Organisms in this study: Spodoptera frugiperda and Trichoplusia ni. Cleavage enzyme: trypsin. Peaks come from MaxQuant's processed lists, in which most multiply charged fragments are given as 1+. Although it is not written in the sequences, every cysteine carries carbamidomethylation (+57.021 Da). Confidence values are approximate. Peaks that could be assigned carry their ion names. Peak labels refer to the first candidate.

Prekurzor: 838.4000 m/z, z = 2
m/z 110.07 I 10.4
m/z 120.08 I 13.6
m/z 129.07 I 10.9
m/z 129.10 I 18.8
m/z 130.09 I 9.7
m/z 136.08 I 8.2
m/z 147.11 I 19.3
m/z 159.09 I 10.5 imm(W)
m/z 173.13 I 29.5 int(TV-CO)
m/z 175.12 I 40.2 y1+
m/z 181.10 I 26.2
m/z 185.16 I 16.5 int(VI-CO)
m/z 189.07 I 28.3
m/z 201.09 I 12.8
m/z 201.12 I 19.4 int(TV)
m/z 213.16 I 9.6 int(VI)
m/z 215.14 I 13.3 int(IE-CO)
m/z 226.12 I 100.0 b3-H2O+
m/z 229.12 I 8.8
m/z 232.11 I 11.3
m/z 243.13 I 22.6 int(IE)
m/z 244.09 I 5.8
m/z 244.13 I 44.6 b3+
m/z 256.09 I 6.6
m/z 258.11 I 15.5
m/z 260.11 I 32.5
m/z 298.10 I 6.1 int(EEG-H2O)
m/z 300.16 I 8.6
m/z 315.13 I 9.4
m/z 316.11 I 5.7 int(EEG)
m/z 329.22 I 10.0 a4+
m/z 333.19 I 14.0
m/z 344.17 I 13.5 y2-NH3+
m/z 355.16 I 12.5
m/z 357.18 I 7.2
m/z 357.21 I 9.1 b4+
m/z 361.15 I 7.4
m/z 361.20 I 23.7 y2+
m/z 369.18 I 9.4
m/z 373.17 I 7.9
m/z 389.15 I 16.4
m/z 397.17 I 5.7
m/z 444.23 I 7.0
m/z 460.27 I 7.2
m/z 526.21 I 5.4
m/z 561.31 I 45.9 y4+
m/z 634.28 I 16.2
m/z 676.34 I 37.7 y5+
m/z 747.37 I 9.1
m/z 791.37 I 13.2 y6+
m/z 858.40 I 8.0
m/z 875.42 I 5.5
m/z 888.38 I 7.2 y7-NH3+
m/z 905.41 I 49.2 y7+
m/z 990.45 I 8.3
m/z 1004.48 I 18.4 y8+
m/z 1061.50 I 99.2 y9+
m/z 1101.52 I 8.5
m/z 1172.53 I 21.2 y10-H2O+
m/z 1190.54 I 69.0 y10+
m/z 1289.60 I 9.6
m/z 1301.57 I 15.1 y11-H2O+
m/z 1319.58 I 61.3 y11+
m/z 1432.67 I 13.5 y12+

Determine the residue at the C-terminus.
Arginine, i.e. R.

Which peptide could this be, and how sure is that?
1) GSVIEEGVNDDTVWR (confidence 99%)

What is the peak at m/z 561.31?
m/z 561.31 is assigned as y4+, that is, the last 4 residues (TVWR), charge 1+.

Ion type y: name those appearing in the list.
y1, y2, y4, y5, y6, y7, y8, y9, y10, y11 and y12.

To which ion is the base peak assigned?
m/z 226.12 = b3-H2O+; the first 3 residues (GSV), charge 1+ after loss of water.